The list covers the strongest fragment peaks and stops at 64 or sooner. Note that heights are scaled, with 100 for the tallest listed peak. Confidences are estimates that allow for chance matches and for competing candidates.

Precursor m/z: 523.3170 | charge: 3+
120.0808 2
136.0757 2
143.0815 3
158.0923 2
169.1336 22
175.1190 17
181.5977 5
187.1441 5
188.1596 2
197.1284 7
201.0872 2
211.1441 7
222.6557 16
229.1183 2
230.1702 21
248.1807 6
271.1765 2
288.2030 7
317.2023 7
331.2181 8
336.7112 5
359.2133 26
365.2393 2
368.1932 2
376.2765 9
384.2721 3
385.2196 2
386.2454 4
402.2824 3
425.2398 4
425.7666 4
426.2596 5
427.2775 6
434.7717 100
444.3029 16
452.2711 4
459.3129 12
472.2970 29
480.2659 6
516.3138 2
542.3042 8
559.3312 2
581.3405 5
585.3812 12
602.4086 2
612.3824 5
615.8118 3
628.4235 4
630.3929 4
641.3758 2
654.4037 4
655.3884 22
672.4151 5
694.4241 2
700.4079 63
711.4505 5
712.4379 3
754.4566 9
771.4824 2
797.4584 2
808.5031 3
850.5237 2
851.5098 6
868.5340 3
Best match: [+229.1629]-EIIDPVLDRIR - almost certain
Mods: a TMT 6/10/11-plex tag on the N-terminus
Monoisotopic mass: 1566.9296 Da
Intensity explained: 80%
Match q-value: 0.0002
Source protein: Tubulin alpha-4A chain (Tuba4a, Q5XIF6)
Location: 113-123
Protein's organism: Rattus norvegicus
Measured neutral mass: 1566.929 Da
Peak labels: 158.0923 [y1-NH3]; 169.1336 [internal PV-CO]; 175.1190 [y1]; 197.1284 [internal PV]; 222.6557 [y3²⁺]; 229.1183 [internal ID]; 230.1702 [tag ion]; 271.1765 [y2-NH3]; 288.2030 [y2]; 331.2181 [a1]; 336.7112 [y5²⁺]; 359.2133 [b1]; 385.2196 [internal LDR]; 386.2454 [y6²⁺]; 425.2398 [internal IDPV]; 425.7666 [y7-H2O²⁺]; 426.2596 [y7-NH3²⁺]; 427.2775 [y3-NH3]; 434.7717 [y7²⁺]; 444.3029 [y3]; 472.2970 [b2]; 542.3042 [y4-NH3]; 559.3312 [y4]; 581.3405 [internal PVLDR]; 585.3812 [b3]; 654.4037 [y5-H2O]; 655.3884 [y5-NH3]; 672.4151 [y5]; 694.4241 [internal PVLDRI]; 700.4079 [b4]; 754.4566 [y6-NH3]; 771.4824 [y6]; 797.4584 [b5]; 850.5237 [y7-H2O]; 851.5098 [y7-NH3]; 868.5340 [y7]

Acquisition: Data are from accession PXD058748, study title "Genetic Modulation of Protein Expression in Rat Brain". The specimen is from Rattus norvegicus. The sample: material: whole brain. Enzymatic digestion was performed using trypsin. Fragment spectra were generated by HCD and measured on Orbitrap Fusion.